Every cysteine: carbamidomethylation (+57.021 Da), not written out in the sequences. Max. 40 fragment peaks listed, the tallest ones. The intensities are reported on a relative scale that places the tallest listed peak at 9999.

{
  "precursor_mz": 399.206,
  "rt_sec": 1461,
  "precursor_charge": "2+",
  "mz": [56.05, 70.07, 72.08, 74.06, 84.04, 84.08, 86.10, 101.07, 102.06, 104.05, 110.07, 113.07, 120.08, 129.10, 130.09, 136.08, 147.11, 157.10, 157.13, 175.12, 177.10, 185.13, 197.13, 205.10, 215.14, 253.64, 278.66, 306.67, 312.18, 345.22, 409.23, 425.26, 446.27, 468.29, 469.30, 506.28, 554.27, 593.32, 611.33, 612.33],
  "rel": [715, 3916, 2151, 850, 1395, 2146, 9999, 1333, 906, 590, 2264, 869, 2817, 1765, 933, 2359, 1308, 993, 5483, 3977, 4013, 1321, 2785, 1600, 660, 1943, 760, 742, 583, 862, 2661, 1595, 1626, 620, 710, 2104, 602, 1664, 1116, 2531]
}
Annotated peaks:
175.12,y1 +R
312.18,y2 +H
409.23,y3 +P
506.28,y4 +P
253.64,y4^2
593.32,y5 +S
205.10,b2 +GF
177.10,a2
70.07,P immonium
110.07,H immonium
120.08,F immonium
Possible identities: {"GFSPPHR": 0.99}
Modifications: none | Calculated monoisotopic mass: 796.3980 Da | Matched intensity: 36% | Bond coverage: 5 of 6 | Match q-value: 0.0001 | Species: Mus musculus | Neutral mass: 796.397 Da

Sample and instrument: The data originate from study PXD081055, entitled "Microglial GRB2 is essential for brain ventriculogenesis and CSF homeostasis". Sample: Mus musculus. Whole brain lysed in RIPA, reduced, alkylated, chloroform/methanol precipitated, LysC/trypsin digested, C18 desalted; nanoLC (nanoACQUITY C18, 180 min gradient) on Q Exactive Plus, data-dependent top-20 HCD, label-free quantification. Experimental condition: material: whole brain; genotype: microglia-specific Grb2 knockout (Cx3cr1-Cre Grb2 fl/fl); health: hydrocephalus. Digestion of the proteins employed trypsin. The measurements used Q Exactive Plus as the mass spectrometer and HCD for fragmentation.